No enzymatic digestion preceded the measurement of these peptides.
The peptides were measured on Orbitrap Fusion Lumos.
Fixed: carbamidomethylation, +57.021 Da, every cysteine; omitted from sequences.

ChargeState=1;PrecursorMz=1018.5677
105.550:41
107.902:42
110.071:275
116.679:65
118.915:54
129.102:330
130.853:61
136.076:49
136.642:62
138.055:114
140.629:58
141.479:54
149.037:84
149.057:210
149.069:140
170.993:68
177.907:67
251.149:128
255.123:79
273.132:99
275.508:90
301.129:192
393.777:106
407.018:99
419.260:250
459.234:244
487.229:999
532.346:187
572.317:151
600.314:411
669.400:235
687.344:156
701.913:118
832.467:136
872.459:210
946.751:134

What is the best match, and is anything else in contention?
- SVYHISGKK	very high, 99%

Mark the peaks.
487.229 = b4; 600.314 = b5; 129.102 = y1-H2O; 110.071 = imm H; 419.260 = y4; 459.234 = a4; 669.400 = y6; 872.459 = b8; 301.129 = YH internal; 532.346 = y5; 687.344 = b6; 572.317 = a5; 832.467 = y7; 251.149 = HI internal; 273.132 = YH-CO internal; 136.076 = imm Y

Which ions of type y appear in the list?
y4, y5, y6 and y7.